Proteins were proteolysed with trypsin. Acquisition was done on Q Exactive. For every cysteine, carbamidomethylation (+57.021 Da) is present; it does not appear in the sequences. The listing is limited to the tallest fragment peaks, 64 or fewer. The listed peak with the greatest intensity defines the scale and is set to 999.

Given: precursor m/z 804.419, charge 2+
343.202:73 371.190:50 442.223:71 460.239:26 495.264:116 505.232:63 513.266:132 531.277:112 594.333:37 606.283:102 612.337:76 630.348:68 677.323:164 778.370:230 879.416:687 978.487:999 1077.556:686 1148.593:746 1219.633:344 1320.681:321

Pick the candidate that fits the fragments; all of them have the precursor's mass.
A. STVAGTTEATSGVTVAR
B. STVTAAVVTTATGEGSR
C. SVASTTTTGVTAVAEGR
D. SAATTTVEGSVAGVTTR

Candidate B, STVTAAVVTTATGEGSR. Count the b and y ions that match: 1 for A, 13 for B, 2 for C and 0 for D.

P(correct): 99%
Interpreted peaks: 505.232 -> y5, 606.283 -> y6, 677.323 -> y7, 778.370 -> y8, 879.416 -> y9, 978.487 -> y10, 1077.556 -> y11, 1148.593 -> y12, 1219.633 -> y13, 1320.681 -> y14, 460.239 -> b5, 531.277 -> b6, 630.348 -> b7, 371.190 -> b4-H2O, 513.266 -> b6-H2O, 612.337 -> b7-H2O